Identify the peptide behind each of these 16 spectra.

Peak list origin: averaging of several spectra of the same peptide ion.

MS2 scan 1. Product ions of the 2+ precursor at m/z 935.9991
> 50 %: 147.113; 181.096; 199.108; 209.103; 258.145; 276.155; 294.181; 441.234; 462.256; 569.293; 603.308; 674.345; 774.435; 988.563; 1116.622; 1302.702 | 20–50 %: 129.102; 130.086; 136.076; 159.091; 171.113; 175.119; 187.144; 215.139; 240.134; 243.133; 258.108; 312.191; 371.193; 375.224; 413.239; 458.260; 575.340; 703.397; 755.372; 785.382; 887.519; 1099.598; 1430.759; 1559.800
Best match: PTLEQWQTLAQLSVEK
How sure: firm
PTMs: none
Backbone bonds with an ion: 14 of 15
Order not shown by the fragments: P1-T2
Peak annotations:
147.113  y1
276.155  y2
375.224  y3
462.256  y4
575.340  y5
703.397  y6
774.435  y7
887.519  y8
988.563  y9
1116.622  y10
1302.702  y11
1430.759  y12
1559.800  y13
199.108  b2
312.191  b3
441.234  b4
569.293  b5
755.372  b6
129.102  y1-H2O
130.086  y1-NH3
258.145  y2-H2O
1099.598  y10-NH3
181.096  b2-H2O
294.181  b3-H2O
171.113  a2
413.239  a4
187.144  internal TL-CO
215.139  internal TL
243.133  internal LE
258.108  internal EQ
371.193  internal LEQ
159.091  immonium W

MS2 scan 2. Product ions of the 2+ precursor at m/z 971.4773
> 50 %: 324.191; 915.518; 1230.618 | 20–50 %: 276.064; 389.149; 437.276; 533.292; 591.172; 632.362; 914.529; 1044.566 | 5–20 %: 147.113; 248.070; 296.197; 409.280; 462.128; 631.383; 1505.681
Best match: Q(pyro)IVLN(deam)C(cam)GEEPSVVAN(deam)TVK
How sure: good
PTMs: cyclisation to pyroglutamate on Q1, deamidation on N5, carbamidomethylation on C6 and deamidation on N15
Backbone bonds with an ion: 8 of 17
Order not shown by the fragments: Q1-V3, N5-C6, G7-E8, P10-V12, A14-V17
Peak annotations:
147.113  y1
533.292  y5
632.362  y6
915.518  y9
1044.566  y10
1230.618  y12
1505.681  y14
324.191  b3
437.276  b4
296.197  a3
409.280  a4
248.070  internal N(deam)C(cam)-CO
276.064  internal N(deam)C(cam)
389.149  internal LN(deam)C(cam)
462.128  internal N(deam)C(cam)GE

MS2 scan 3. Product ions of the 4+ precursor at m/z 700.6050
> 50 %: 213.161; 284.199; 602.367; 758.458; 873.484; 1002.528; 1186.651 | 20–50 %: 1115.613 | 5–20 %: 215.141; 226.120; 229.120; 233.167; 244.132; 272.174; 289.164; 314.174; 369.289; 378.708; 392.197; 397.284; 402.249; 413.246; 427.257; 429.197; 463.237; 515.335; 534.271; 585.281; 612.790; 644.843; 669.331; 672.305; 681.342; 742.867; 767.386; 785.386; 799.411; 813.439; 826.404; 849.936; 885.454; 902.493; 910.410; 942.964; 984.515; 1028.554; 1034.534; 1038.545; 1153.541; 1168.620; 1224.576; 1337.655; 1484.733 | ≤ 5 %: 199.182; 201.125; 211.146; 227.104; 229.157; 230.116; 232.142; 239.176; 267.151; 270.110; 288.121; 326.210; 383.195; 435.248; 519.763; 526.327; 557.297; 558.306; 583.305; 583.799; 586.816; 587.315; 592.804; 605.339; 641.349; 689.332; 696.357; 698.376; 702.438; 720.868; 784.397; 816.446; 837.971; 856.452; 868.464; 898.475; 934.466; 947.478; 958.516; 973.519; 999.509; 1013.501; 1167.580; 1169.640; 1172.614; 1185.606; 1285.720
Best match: QGSNKSSILDATIFLADKNDFAAMNK
How sure: firm
PTMs: none
Backbone bonds with an ion: 17 of 25
Order not shown by the fragments: Q1-S7, M24-K26
Peak annotations:
392.197  y3
463.237  y4
534.271  y5
681.342  y6
910.410  y8
519.763  y9^2+
1153.541  y10
1224.576  y11
612.790  y11^2+
1337.655  y12
669.331  y12^2+
1484.733  y13
742.867  y13^2+
799.411  y14^2+
849.936  y15^2+
885.454  y16^2+
942.964  y17^2+
999.509  y18^2+
689.332  b7
1002.528  b19^2+
244.132  y2-NH3
934.466  y17-NH3^2+
672.305  b7-NH3
784.397  b8-H2O
785.386  b8-NH3
898.475  b9-NH3
1013.501  b10-NH3
592.804  b12-H2O^2+
696.357  precursor-NH3^4+
270.110  internal DAT-H2O
288.121  internal DAT
413.246  internal ILDA

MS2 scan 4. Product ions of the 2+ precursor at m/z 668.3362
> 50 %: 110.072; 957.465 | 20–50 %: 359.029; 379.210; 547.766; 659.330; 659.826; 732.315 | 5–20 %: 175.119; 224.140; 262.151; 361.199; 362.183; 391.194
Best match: QLHPKPEDESR
How sure: firm
PTMs: none
Backbone bonds with an ion: 6 of 10
Order not shown by the fragments: Q1-L2, P4-K5, P6-D8
Peak annotations:
175.119  y1
262.151  y2
391.194  y3
732.315  y6
957.465  y8
547.766  y9^2+
379.210  b3
224.140  b2-H2O
361.199  b3-H2O
362.183  b3-NH3
659.330  precursor-H2O^2+
659.826  precursor-NH3^2+
110.072  immonium H

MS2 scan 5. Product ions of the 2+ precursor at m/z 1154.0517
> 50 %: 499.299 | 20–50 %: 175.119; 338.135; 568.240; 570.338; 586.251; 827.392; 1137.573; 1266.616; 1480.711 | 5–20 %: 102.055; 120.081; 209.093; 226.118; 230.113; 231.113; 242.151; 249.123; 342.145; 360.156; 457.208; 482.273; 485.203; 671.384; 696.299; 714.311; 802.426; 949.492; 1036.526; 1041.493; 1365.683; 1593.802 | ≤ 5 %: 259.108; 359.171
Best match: Q(pyro)PEFTQIDVETSFMTAPQVR
How sure: firm
PTMs: cyclisation to pyroglutamate on Q1
Backbone bonds with an ion: 16 of 19
Order not shown by the fragments: Q1-P2, P17-V19
Peak annotations:
175.119  y1
499.299  y4
570.338  y5
671.384  y6
802.426  y7
949.492  y8
1036.526  y9
1137.573  y10
1266.616  y11
1365.683  y12
1480.711  y13
1593.802  y14
209.093  b2
338.135  b3
485.203  b4
586.251  b5
714.311  b6
827.392  b7
1041.493  b9
482.273  y4-NH3
568.240  b5-H2O
696.299  b6-H2O
457.208  a4
226.118  internal PQ
230.113  internal TQ
231.113  internal FT-H2O
242.151  internal QI
249.123  internal FT
102.055  immonium E
120.081  immonium F

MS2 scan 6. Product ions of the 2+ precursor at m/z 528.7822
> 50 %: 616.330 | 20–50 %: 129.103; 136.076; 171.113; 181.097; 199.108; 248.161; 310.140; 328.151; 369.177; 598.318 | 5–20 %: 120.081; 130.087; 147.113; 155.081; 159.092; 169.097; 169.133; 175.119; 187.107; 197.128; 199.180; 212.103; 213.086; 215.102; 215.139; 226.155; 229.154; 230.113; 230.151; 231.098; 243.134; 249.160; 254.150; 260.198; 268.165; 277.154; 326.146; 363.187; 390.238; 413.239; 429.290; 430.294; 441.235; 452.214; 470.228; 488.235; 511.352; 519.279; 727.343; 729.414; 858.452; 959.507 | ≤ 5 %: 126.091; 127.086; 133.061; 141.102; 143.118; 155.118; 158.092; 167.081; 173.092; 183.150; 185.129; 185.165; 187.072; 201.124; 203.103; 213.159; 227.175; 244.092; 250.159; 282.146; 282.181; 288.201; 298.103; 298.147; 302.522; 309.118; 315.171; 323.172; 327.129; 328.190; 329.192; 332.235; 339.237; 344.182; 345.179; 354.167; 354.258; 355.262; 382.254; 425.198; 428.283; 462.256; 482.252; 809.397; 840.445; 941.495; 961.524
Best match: PTELPGVDTK
How sure: firm
PTMs: none
Backbone bonds with an ion: 9 of 9
Order not shown by the fragments: none
Peak annotations:
147.113  y1
248.161  y2
363.187  y3
462.256  y4
519.279  y5
616.330  y6
729.414  y7
858.452  y8
959.507  y9
199.108  b2
328.151  b3
441.235  b4
809.397  b8
129.103  y1-H2O
130.087  y1-NH3
230.151  y2-H2O
345.179  y3-H2O
598.318  y6-H2O
840.445  y8-H2O
941.495  y9-H2O
181.097  b2-H2O
310.140  b3-H2O
171.113  a2
413.239  a4
127.086  internal PG-CO
155.081  internal PG
187.107  internal VD-CO
203.103  internal TE-CO
213.086  internal TE-H2O
215.102  internal VD
215.139  internal EL-CO
231.098  internal TE
243.134  internal EL
254.150  internal PGV
268.165  internal LPG
344.182  internal TEL
369.177  internal PGVD
470.228  internal PGVDT

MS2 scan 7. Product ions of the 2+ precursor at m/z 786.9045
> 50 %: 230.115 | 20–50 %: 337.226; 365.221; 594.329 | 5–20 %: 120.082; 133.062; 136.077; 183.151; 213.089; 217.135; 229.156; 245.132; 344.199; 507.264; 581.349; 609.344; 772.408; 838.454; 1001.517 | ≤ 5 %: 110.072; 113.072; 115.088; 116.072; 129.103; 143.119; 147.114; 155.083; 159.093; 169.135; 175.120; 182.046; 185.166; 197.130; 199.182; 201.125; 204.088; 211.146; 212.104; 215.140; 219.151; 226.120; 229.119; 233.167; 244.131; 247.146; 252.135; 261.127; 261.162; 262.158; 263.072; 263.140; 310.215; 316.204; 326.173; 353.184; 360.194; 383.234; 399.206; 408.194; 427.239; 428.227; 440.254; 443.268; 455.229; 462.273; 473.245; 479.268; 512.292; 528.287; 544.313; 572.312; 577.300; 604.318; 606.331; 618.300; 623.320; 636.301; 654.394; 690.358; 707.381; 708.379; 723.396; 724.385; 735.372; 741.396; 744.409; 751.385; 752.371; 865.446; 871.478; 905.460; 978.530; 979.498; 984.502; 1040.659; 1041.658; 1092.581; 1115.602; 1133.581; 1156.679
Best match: Q(pyro)QLQNIIETAFER
How sure: good
PTMs: cyclisation to pyroglutamate on Q1
Backbone bonds with an ion: 7 of 12
Order not shown by the fragments: Q1-L3, T9-E12
Peak annotations:
175.120  y1
623.320  y5
752.371  y6
865.446  y7
978.530  y8
1092.581  y9
353.184  b3
708.379  b6
690.358  b6-H2O
212.104  a2
120.082  immonium F

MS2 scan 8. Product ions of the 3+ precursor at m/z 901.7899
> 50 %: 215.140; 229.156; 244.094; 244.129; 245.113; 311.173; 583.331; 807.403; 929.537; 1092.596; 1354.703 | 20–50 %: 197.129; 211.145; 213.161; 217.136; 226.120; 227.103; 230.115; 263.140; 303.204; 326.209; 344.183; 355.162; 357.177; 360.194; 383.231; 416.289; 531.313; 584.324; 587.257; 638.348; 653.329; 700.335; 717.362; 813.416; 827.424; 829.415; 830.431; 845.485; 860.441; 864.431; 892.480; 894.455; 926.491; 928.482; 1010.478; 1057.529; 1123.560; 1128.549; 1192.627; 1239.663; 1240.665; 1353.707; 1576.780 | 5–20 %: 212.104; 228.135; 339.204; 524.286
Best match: QAEFQILYGEGIN(deam)FYGELVDLGVK
How sure: good
PTMs: deamidation on N13
Backbone bonds with an ion: 10 of 23
Order not shown by the fragments: Q1-I6, Y8-G9, E10-I12, G16-V19, G22-K24
Peak annotations:
303.204  y3
416.289  y4
531.313  y5
929.537  y9
1092.596  y10
1239.663  y11
1354.703  y12
827.424  y15^2+
717.362  b6
830.431  b7
229.156  y2-NH3
928.482  y17-H2O^2+
587.257  b5-NH3
700.335  b6-NH3
813.416  b7-NH3
244.094  internal GEG
357.177  internal GEGI
1240.665  y11 isotope

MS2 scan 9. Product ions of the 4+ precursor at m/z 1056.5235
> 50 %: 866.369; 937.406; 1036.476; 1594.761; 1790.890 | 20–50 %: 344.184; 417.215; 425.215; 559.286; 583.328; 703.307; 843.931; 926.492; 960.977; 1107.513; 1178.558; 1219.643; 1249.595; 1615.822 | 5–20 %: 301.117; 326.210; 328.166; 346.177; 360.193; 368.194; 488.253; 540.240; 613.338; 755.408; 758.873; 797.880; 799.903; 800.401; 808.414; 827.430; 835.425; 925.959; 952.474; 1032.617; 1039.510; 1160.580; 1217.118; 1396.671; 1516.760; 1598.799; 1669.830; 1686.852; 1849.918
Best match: QIADDYQQALRDVVAYAVQN(deam)GIPVPTFAAAVAYYDSYR
How sure: good
PTMs: deamidation on N20
Backbone bonds with an ion: 18 of 37
Order not shown by the fragments: Q1-V13, V18-G21, P23-V24, P25-T26, S36-R38
Peak annotations:
425.215  y3
540.240  y4
703.307  y5
866.369  y6
937.406  y7
1036.476  y8
1107.513  y9
1178.558  y10
1249.595  y11
1396.671  y12
1594.761  y14
797.880  y14^2+
1790.890  y16
952.474  y17^2+
1516.760  b13
758.873  b13^2+
1615.822  b14
808.414  b14^2+
1686.852  b15
843.931  b15^2+
1849.918  b16
960.977  b17^2+
1160.580  b21^2+
1217.118  b22^2+
1598.799  b14-NH3
799.903  b14-NH3^2+
1669.830  b15-NH3
835.425  b15-NH3^2+
301.117  internal QN(deam)G
328.166  internal QQA
346.177  internal PTF
417.215  internal PTFA
488.253  internal PTFAA
559.286  internal PTFAAA
613.338  internal PVPTFA
800.401  b14-NH3^2+ isotope

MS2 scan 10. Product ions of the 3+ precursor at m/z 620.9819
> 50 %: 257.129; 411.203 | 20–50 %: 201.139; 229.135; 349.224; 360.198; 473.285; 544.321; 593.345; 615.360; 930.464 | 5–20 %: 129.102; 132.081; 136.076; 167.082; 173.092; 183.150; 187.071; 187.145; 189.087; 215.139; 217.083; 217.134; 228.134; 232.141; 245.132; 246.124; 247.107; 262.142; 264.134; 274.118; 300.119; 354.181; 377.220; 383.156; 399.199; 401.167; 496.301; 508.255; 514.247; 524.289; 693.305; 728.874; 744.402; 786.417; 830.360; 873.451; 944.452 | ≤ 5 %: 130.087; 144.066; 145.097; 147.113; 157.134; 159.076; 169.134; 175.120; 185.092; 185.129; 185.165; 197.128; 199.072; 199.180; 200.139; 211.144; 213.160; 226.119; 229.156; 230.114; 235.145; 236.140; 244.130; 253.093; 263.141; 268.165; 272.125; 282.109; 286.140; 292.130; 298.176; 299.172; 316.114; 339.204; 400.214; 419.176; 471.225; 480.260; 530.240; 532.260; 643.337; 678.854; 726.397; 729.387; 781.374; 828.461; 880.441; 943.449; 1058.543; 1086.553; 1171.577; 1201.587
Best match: QYITALN(deam)IIHYMHDK
How sure: good
PTMs: deamidation on N7
Backbone bonds with an ion: 10 of 14
Order not shown by the fragments: Q1-Y2, T4-L6, N7-I8
Peak annotations:
147.113  y1
262.142  y2
399.199  y3
530.240  y4
693.305  y5
830.360  y6
943.449  y7
1171.577  y9
728.874  y12^2+
292.130  b2
129.102  y1-H2O
130.087  y1-NH3
244.130  y2-H2O
274.118  b2-H2O
264.134  a2
377.220  a3
136.076  immonium Y
729.387  y12^2+ isotope

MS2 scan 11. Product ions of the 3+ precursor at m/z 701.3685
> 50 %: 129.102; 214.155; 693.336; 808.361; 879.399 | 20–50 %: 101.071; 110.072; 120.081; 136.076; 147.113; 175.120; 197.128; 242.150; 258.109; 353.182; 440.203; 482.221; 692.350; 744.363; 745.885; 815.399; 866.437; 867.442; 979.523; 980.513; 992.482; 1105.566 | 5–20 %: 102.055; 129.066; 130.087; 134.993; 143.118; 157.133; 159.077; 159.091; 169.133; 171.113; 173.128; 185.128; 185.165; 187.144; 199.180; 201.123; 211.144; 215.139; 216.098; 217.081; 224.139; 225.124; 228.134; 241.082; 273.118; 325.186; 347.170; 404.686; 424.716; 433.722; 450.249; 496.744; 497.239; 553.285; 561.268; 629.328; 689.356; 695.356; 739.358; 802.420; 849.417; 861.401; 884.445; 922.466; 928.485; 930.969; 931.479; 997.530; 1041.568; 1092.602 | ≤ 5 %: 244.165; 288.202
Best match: QIQEINTGILIAN(deam)GADM(ox)KR
How sure: firm
PTMs: deamidation on N13 and oxidation on M17
Backbone bonds with an ion: 11 of 18
Order not shown by the fragments: Q1-I2, Q3-E4, N6-G8, G14-D16, M17-K18
Peak annotations:
175.120  y1
450.249  y3
693.336  y6
347.170  y6^2+
808.361  y7
404.686  y7^2+
879.399  y8
440.203  y8^2+
992.482  y9
496.744  y9^2+
1105.566  y10
553.285  y10^2+
745.885  y14^2+
802.420  y15^2+
930.969  y17^2+
242.150  b2
884.445  b8
997.530  b9
744.363  y7-CH4SO
815.399  y8-CH4SO
928.485  y9-CH4SO
1041.568  y10-CH4SO
629.328  y12-H2O^2+
922.466  y17-NH3^2+
224.139  b2-H2O
225.124  b2-NH3
353.182  b3-NH3
482.221  b4-NH3
866.437  b8-H2O
979.523  b9-H2O
980.513  b9-NH3
1092.602  b10-H2O
101.071  a1
214.155  a2
129.066  internal GA
143.118  internal GI-CO
157.133  internal IA-CO
159.077  internal TG
171.113  internal GI
185.128  internal IA
216.098  internal NT
228.134  internal IN
258.109  internal QE
273.118  internal NTG
102.055  immonium E
497.239  y9^2+ isotope
867.442  b8-H2O isotope
931.479  y17^2+ isotope

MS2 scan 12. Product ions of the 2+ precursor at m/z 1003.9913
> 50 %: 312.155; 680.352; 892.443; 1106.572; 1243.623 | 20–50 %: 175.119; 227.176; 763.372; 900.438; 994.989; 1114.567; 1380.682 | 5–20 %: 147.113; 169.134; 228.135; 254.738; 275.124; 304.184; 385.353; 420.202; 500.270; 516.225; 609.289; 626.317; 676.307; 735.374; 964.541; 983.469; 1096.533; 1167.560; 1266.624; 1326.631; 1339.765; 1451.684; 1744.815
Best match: PVDVN(deam)THHTLPDFIMNR
How sure: firm
PTMs: deamidation on N5
Backbone bonds with an ion: 8 of 16
Order not shown by the fragments: P1-D3, V4-T6, T9-L10, P11-D12, F13-I14, M15-N16
Peak annotations:
175.119  y1
420.202  y3
680.352  y5
892.443  y7
1106.572  y9
1243.623  y10
1380.682  y11
312.155  b3
609.289  b6-H2O
169.134  a2
994.989  precursor-H2O^2+
275.124  internal HH

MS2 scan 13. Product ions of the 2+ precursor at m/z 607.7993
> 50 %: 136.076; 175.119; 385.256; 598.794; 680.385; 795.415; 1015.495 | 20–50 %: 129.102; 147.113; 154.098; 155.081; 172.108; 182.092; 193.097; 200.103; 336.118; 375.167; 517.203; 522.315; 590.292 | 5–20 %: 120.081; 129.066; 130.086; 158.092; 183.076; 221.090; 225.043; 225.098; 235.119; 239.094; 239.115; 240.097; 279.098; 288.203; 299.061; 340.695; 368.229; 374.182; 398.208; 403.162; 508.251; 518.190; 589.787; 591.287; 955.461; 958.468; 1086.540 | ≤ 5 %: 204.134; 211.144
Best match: QAGYDASHPLR
How sure: firm
PTMs: none
Backbone bonds with an ion: 9 of 10
Order not shown by the fragments: A6-S7
Peak annotations:
175.119  y1
288.203  y2
385.256  y3
522.315  y4
680.385  y6
340.695  y6^2+
795.415  y7
398.208  y7^2+
958.468  y8
1015.495  y9
508.251  y9^2+
1086.540  y10
200.103  b2
158.092  y1-NH3
368.229  y3-NH3
182.092  b2-H2O
183.076  b2-NH3
239.115  b3-H2O
240.097  b3-NH3
403.162  b4-NH3
517.203  b5-H2O
518.190  b5-NH3
172.108  a2
598.794  precursor-H2O^2+
129.066  internal AG
193.097  internal GY-CO
211.144  internal PL
221.090  internal GY
225.098  internal SH
235.119  internal HP
279.098  internal YD
336.118  internal GYD
136.076  immonium Y

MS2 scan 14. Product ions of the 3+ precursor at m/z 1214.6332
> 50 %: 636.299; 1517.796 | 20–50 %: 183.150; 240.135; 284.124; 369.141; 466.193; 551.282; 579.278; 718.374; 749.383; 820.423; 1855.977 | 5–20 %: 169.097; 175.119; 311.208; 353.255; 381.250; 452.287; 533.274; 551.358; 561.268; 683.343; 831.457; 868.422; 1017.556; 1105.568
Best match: Q(pyro)AGEPLGIAVWPVGLDAEPAAVPFQQSVITAEIER
How sure: good
PTMs: cyclisation to pyroglutamate on Q1
Backbone bonds with an ion: 13 of 34
Order not shown by the fragments: Q1-E4, V10-W11, P12-E18, P19-V22, P23-Q26, S27-V28, T30-E34
Peak annotations:
175.119  y1
718.374  y6
831.457  y7
1017.556  y9
1517.796  y13
1855.977  y17
369.141  b4
466.193  b5
579.278  b6
636.299  b7
749.383  b8
820.423  b9
1105.568  b11
561.268  b6-H2O
551.282  a6
169.097  internal PA
240.135  internal PAA
284.124  internal GEP
381.250  internal PLGI
452.287  internal PLGIA
551.358  internal PLGIAV

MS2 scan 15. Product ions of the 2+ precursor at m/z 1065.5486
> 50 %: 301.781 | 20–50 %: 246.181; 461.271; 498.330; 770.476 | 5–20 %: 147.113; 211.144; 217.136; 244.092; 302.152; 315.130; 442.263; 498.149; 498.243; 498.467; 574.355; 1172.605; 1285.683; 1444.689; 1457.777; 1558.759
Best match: QDAPLFTAIQN(deam)C(cam)PVLSQVK
How sure: good
PTMs: deamidation on N11 and carbamidomethylation on C12
Backbone bonds with an ion: 7 of 18
Order not shown by the fragments: Q1-D2, P4-C12, P13-V14, S16-Q17
Peak annotations:
147.113  y1
246.181  y2
461.271  y4
574.355  y5
770.476  y7
244.092  b2
315.130  b3

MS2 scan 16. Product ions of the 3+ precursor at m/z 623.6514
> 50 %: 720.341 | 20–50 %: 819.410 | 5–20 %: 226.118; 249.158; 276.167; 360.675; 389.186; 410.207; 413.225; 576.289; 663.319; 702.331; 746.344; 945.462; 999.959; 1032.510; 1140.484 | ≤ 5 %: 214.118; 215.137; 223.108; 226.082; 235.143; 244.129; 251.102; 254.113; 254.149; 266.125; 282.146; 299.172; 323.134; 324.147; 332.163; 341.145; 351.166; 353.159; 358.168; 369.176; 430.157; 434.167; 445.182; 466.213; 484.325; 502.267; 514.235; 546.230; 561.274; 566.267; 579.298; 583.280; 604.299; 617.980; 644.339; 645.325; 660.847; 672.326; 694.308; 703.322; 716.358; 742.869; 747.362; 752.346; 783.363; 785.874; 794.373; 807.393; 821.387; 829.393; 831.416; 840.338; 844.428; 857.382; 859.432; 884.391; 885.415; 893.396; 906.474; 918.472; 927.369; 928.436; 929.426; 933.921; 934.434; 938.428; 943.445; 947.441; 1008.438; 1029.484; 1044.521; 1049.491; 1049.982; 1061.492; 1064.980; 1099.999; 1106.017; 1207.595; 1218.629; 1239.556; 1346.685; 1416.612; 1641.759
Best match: QGISYIYVTQHIGMMK
How sure: good
PTMs: none
Backbone bonds with an ion: 8 of 15
Order not shown by the fragments: Q1-I3, S4-Y5, T9-Q10, G13-K16
Peak annotations:
466.213  y4
579.298  y5
716.358  y6
945.462  y8
1044.521  y9
1207.595  y10
604.299  y10^2+
660.847  y11^2+
299.172  b3
928.436  y8-NH3
282.146  b3-NH3
369.176  b4-NH3
644.339  b6-H2O
645.325  b6-NH3
807.393  b7-H2O
906.474  b8-H2O
617.980  precursor-NH3^3+
929.426  y8-NH3 isotope

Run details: The specimen is from Escherichia coli. Fragmented by HCD.